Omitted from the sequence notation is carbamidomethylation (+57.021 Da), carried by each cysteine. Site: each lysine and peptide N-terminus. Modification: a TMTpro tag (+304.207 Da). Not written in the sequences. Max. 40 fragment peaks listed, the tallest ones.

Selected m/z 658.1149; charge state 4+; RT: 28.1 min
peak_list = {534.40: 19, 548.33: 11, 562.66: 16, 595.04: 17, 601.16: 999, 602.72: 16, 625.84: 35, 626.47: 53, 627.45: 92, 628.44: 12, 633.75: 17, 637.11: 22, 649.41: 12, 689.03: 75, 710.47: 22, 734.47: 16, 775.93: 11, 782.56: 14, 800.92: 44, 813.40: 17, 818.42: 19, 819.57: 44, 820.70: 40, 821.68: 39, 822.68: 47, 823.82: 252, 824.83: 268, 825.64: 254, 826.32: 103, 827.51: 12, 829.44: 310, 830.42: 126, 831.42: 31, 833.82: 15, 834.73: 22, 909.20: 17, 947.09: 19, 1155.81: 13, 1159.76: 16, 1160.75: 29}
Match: KGSGEADKDPSGSPASAR (prob. 90%)
Modified residues: only the fixed ones; Elemental formula: C92[13C]21H188N26[15N]6O38; Calculated mass: 2628.4289 Da; Explained intensity: 50%; Bonds covered: 2 of 17; Organism: Homo sapiens; Precursor neutral mass: 2628.430 Da; Stretches of unproven order: K1-D7, K8-D9, P10-R18
Explained peaks: 829.44: y(9); 689.03: y(11) 2+; 601.16: b(9) 3+; 627.45: b(7) 2+ or y(7)-H2O; 830.42: y(9) M+1

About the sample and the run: Organism(s): Homo sapiens. Sample conditions: material: retina (macular punch inferior to fovea); mixed in multiplex: post-mortem interval 12 h and 18 h, 7 donors; fraction: high pH fraction 26% acetonitrile. enzyme=trypsin. Fragmentation: CID; instrument: Orbitrap Eclipse. MS2 resolution: low (0.5 m/z tolerance).